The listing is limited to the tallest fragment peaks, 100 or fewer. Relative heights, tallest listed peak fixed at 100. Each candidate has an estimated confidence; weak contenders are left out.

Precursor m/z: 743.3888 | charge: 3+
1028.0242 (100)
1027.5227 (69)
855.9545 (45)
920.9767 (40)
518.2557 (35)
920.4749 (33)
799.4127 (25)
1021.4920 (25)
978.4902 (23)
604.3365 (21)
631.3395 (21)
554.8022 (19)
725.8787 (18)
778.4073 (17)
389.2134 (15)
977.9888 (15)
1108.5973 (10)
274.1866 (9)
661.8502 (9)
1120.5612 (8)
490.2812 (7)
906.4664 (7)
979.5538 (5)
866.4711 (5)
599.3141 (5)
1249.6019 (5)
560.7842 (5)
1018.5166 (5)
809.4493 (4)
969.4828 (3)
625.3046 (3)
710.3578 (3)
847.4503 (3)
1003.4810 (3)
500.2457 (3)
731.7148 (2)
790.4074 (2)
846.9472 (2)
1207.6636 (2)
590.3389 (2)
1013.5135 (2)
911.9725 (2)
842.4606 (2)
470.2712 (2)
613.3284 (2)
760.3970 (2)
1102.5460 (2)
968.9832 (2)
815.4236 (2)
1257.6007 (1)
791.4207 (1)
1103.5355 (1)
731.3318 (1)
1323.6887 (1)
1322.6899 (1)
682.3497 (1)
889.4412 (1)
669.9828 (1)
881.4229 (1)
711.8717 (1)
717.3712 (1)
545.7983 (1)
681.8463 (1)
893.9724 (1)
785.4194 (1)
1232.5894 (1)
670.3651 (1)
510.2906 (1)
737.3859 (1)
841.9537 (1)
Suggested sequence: RLAEEPLGLEVDQFLEDVR, probability 99%
Modified residues: none
Formula: C98H158N26O33
Theoretical neutral mass: 2227.1485 Da
Intensity explained: 97%
Bonds covered: 14 of 18
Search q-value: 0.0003
Taxon: Mus musculus
Order taken from the database: R1-E4, P6-L7
Annotated peaks:
- 274.1866: y2
- 389.2134: y3
- 470.2712: b4
- 490.2812: b9++
- 500.2457: y4-H2O
- 510.2906: internal PLGLE
- 518.2557: y4
- 545.7983: b10-H2O++
- 554.8022: b10++
- 560.7842: y9++
- 599.3141: b5
- 604.3365: b11++
- 613.3284: y5-H2O
- 625.3046: y10++
- 631.3395: y5
- 661.8502: b12++
- 681.8463: y11++
- 682.3497: y11++ isotope
- 710.3578: y12++
- 717.3712: b13-NH3++
- 725.8787: b13++
- 737.3859: precursor-H2O+++
- 760.3970: y6-H2O
- 778.4073: y6
- 790.4074: b14-H2O++
- 799.4127: b14++
- 809.4493: b7
- 815.4236: y14++
- 846.9472: b15-H2O++
- 847.4503: b15-H2O++ isotope
- 855.9545: b15++
- 866.4711: b8
- 889.4412: y7-NH3
- 906.4664: y7
- 920.4749: b16++
- 920.9767: b16++ isotope
- 968.9832: b17-H2O++
- 969.4828: b17-NH3++
- 977.9888: b17++
- 978.4902: b17++ isotope
- 979.5538: b9
- 1003.4810: y8-H2O
- 1018.5166: b18-H2O++
- 1021.4920: y8
- 1027.5227: b18++
- 1028.0242: y18-NH3++
- 1102.5460: y9-H2O
- 1103.5355: y9-NH3
- 1108.5973: b10
- 1120.5612: y9
- 1207.6636: b11
- 1249.6019: y10
- 1322.6899: b12
- 1323.6887: b12 isotope

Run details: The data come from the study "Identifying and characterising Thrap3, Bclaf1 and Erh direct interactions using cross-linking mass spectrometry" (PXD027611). Sampled organism(s): Mus musculus. The sample was digested using trypsin. For these measurements the instrument was Orbitrap Fusion Lumos and fragmentation was done by CID.